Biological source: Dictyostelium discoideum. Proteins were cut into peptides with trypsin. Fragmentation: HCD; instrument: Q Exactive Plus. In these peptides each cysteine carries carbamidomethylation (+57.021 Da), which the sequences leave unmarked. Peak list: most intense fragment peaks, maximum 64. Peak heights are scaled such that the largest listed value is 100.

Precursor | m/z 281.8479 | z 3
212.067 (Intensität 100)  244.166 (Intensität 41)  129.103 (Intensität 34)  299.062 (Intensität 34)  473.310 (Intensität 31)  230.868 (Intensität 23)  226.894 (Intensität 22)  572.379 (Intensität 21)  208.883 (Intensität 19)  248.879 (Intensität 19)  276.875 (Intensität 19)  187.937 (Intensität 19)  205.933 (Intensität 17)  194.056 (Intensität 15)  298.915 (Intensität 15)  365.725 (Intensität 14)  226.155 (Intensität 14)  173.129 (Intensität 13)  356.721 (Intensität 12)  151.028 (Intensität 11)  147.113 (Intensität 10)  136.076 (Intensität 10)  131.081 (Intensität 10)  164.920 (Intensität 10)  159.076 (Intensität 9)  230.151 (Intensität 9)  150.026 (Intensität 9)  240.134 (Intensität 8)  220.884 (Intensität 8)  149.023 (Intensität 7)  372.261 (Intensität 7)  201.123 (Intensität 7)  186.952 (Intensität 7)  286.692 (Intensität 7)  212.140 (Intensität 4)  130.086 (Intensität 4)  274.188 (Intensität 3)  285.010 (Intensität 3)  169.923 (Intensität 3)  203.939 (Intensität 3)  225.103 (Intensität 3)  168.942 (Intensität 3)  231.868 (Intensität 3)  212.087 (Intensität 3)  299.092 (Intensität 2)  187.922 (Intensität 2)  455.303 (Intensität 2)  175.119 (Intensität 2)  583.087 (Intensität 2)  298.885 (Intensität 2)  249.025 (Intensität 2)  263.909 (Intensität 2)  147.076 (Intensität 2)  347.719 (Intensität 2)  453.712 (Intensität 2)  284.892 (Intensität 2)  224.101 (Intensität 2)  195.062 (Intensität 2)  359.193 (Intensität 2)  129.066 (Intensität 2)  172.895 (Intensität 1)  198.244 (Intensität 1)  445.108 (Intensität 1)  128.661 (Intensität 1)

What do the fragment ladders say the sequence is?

Neutral precursor mass: 842.522 Da, from m/z 281.8479 at charge 3+.

Beginning at water plus a proton (19.018), read the y ions from the C-terminus:
y1 147.113: +128.095 = K
y2 244.166: +97.053 = P
y3 372.261: +128.095 = K
y4 473.310: +101.049 = T
y5 572.379: +99.069 = V
Difference between MH+ and the last y ion: 271.15 = residues left unassigned

Together the steps give [271.15 Da]VTKPK, with each open stretch written as its mass.

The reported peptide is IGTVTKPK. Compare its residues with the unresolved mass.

271.15 = IGT (calculated 271.153)
Whole peptide: calculated 842.523 Da, measured 842.522.

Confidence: confident
Identified fragments: y1 = 147.11, y2 = 244.17, y3 = 372.26, y4 = 473.31, y5 = 572.38, y5^2 = 286.69, y7^2 = 365.73, y1-H2O = 129.10, y1-NH3 = 130.09, y2-H2O = 226.16, y4-H2O = 455.30, y7-H2O^2 = 356.72, int(GTVT) = 359.19